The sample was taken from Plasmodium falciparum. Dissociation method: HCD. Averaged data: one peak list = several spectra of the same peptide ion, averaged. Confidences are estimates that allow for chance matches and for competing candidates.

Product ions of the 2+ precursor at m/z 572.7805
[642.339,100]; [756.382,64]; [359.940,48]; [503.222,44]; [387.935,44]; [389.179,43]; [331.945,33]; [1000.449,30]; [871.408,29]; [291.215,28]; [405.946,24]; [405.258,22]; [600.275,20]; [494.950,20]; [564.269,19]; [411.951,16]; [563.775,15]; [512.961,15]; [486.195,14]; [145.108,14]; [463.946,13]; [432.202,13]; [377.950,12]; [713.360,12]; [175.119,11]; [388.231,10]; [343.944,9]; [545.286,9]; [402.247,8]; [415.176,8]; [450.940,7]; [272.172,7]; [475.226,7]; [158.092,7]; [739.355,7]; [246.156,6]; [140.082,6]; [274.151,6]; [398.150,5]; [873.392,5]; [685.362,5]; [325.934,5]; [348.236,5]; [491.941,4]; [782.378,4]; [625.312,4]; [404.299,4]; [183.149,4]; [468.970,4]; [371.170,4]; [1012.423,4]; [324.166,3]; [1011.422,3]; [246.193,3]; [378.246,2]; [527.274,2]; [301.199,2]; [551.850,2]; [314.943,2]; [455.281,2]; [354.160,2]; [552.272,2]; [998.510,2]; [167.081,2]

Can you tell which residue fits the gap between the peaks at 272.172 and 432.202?
The match is cysteine (C) with carbamidomethylation: gap 160.030, residue mass 160.031.

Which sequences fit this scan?
- (+144.10)-EDNPIC(+57.02)PR, 0.99

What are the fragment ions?
y1 +R (175.12), y2 +P (272.17), y3 +C(+57.02) (432.20), y4 +I (545.29), y5 +P (642.34), y6 +N (756.38), y7 +D (871.41), b1 +(+144.10)-E (274.15), b2 +D (389.18), b3 +N (503.22), b4 +P (600.28), b5 +I (713.36), b6 +C(+57.02) (873.39), y1-NH3 (158.09), y3-NH3 (415.18), y4-H2O (527.27), y5-NH3 (625.31), y6-NH3 (739.36), b2-H2O (371.17), b3-NH3 (486.20), a1 (246.16), a3 (475.23), a5 (685.36), prec-H2O 2+ (563.78), prec-NH3 2+ (564.27), whole tag (145.11)

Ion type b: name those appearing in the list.
b1, b2, b3, b4, b5 and b6.

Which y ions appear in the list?
y1, y2, y3, y4, y5, y6 and y7.